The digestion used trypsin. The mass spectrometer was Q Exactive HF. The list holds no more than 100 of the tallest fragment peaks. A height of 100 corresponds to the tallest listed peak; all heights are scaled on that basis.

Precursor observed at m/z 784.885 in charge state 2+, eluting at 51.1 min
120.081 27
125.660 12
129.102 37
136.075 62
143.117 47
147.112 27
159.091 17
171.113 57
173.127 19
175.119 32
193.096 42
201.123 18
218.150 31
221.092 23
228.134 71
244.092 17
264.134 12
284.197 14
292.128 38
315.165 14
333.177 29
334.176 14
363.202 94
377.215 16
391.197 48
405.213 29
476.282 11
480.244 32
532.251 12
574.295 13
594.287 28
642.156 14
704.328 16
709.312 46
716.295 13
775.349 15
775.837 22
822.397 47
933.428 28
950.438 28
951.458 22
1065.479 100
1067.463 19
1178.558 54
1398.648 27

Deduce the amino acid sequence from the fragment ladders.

A neutral mass of 1567.755 Da follows from the precursor at m/z 784.885 with charge 2+.

y ladder, read from the C-terminal end, beginning with water plus a proton (19.018):
y1 147.112: +128.094 = K
y2 218.150: +71.038 = A
y3 333.177: +115.027 = D
y4 480.244: +147.067 = F
y5 594.287: +114.043 = N
y6 709.312: +115.025 = D
y7 822.397: +113.085 = L/I
y9 1065.479: +243.082 = a gap that could be D + Q, or E + N, or G + W
y10 1178.558: +113.079 = L/I
y12 1398.648: +220.090 = a gap that could be G + Y
Last y ion to MH+: 170.11 = a gap that could be A + V, or G + L/I

b ladder as read from the N-terminus, with a proton (1.007) as the base:
b2 171.113: +170.106 = a gap that could be A + V, or G + L/I
b3 228.134: +57.021 = G
b4 391.197: +163.063 = Y

What the steps support is (170.106 Da)GYL(243.082 Da)LDNFDAK; they leave the rest open. Any L could be I.

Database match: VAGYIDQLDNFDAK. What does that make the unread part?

Gap 170.106 -> VA (170.106)
Gap 243.082 -> DQ (243.086)
Whole peptide: calculated 1567.752 Da, measured 1567.755.

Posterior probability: 99%
Assignments: y1 (147.11) | y2 (218.15) | y3 (333.18) | y4 (480.24) | y5 (594.29) | y6 (709.31) | y7 (822.40) | y9 (1065.48) | y10 (1178.56) | y12 (1398.65) | b2 (171.11) | b3 (228.13) | b4 (391.20) | y1-18 (129.10) | y2-17 (201.12) | y3-18 (315.17) | y8-17 (933.43) | a2 (143.12) | a4 (363.20) | int(GY-28) (193.10) | int(GY) (221.09) | int(DQ) (244.09) | int(AGY) (292.13) | int(GYI) (334.18) | int(AGYI) (405.21) | imm. F (120.08) | imm. Y (136.08)